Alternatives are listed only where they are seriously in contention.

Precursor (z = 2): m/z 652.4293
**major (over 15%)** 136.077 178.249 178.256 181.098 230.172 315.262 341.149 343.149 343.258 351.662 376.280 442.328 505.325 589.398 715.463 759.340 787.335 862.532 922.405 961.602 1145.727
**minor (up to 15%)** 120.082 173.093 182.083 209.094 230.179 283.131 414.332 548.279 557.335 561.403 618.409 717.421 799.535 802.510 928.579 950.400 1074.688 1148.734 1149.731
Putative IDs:
1) [TMT6plex]-LVFPLEK[TMT6plex] (prob. 99%)
Molecular formula: C58[13C]8H108N10[15N]2O14; Monoisotopic mass: 1302.8317 Da; Error: +9.5 ppm; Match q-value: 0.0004; From protein: ATP phosphoribosyltransferase (hisG, B8FP18)
Fragment annotation: 120.082 [immonium F], 230.172 [intact tag], 315.262 [a1], 343.258 [b1], 376.280 [y1], 414.332 [a2], 442.328 [b2], 505.325 [y2], 561.403 [a3], 589.398 [b3], 618.409 [y3], 715.463 [y4], 799.535 [b5], 862.532 [y5], 928.579 [b6], 961.602 [y6]

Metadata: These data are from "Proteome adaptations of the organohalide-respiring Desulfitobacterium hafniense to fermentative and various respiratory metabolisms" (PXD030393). Sample organism: Desulfitobacterium hafniense DCB-2. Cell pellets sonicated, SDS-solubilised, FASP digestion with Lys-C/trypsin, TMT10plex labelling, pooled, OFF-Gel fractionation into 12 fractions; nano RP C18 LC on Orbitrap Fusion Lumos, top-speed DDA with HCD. Sample details: strain: DCB-2; material: cells; extract: OFF-Gel peptide fraction; fraction: 07. Proteolytic enzyme: trypsin. MS2 spectra: HCD, acquired on Orbitrap Fusion Lumos.